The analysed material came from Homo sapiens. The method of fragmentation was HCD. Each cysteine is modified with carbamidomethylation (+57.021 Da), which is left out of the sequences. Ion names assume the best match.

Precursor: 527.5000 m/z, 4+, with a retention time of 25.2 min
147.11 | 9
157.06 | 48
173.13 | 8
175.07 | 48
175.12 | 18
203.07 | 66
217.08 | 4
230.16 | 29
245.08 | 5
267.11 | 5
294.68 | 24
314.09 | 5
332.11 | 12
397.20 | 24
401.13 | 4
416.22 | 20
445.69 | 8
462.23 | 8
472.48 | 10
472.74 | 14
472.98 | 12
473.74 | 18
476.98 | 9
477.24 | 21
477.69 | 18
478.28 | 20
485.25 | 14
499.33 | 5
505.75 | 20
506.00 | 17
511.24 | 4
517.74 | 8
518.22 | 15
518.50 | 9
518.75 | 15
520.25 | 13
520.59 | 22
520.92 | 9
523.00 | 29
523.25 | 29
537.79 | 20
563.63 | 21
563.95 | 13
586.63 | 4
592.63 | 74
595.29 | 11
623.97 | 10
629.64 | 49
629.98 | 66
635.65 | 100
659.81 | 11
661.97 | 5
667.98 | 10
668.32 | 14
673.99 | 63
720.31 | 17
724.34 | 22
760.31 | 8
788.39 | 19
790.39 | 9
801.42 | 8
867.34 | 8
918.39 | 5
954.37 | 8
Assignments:
y(1) 175.12
y(3)^2+ 230.16
y(4)^2+ 294.68
y(6)^2+ 416.22
y(7)^2+ 473.74
y(8)^2+ 537.79
y(9)^2+ 595.29
y(9)^3+ 397.20
y(11)^2+ 724.34
y(12)^2+ 788.39
y(13)^3+ 563.63
y(14)^3+ 592.63
y(15)^3+ 635.65
y(15)^4+ 476.98
y(16)^3+ 673.99
y(16)^4+ 505.75
b(2) 203.07
b(3) 332.11
b(8) 918.39
b(13)^2+ 760.31
b(3)-H2O 314.09
b(4)-H2O 401.13
a(2) 175.07
prec-H2O^4+ 523.00
prec-NH3^4+ 523.25
ES internal 217.08
DE internal 245.08
y(16)^4+ isotope 506.00
Assignment: SDESIKEEDKDQDEKRR 90%
PTMs: none; Formula: C83H139N27O37; Theoretical neutral mass: 2105.9825 Da; Precursor error: -5.5 ppm; Protein match: DNA (cytosine-5)-methyltransferase 1 (DNMT1, P26358); Protein positions: 189-205; Taxon: Homo sapiens; Order taken from the database: Q12-D13, K15-R16